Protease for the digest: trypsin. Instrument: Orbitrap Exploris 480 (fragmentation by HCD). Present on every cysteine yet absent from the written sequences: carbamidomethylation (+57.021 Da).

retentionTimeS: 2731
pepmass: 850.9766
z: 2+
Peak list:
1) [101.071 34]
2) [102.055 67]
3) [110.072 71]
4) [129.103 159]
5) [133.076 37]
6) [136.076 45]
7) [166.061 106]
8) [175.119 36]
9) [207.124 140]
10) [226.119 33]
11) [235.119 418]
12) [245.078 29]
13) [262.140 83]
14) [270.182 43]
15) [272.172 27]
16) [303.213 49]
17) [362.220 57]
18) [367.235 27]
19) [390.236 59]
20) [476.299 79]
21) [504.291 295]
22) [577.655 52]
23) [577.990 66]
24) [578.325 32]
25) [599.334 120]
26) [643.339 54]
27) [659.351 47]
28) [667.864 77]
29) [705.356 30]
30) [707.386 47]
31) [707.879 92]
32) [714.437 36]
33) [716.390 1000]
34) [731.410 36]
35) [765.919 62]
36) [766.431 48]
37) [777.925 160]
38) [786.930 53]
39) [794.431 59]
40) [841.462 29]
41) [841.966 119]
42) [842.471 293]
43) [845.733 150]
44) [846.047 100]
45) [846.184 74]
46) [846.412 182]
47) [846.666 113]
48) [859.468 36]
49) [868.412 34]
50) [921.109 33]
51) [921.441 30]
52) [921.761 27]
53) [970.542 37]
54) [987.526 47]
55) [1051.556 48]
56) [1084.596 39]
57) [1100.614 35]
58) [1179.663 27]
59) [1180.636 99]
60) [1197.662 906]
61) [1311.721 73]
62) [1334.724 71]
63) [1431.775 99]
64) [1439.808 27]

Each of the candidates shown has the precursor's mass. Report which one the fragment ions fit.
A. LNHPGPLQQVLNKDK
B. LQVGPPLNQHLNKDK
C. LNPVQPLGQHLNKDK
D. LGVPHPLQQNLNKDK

D, which is LGVPHPLQQNLNKDK. The matched b and y ions number 9 for A, 9 for B, 9 for C and 23 for D.

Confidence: 0.99
Ions assigned:
101.07	imm(Q)
110.07	imm(H)
129.10	y1-H2O
207.12	int PH-CO
235.12	int PH
262.14	y2
270.18	b3
367.24	b4
390.24	y3
476.30	a5
504.29	b5
599.33	b11^2+
659.35	y11-NH3^2+
667.86	y11^2+
707.39	y12-H2O^2+
707.88	y12-NH3^2+
714.44	b7
716.39	y12^2+
731.41	y6
765.92	y13^2+
777.93	b14^2+
794.43	y14^2+
841.46	y7-H2O
841.97	parent-H2O^2+
842.47	parent-NH3^2+
859.47	y7
970.54	b9
987.53	y8
1084.60	b10
1100.61	y9
1179.66	b11-H2O
1180.64	b11-NH3
1197.66	b11
1311.72	b12
1334.72	y11
1431.78	y12
1439.81	b13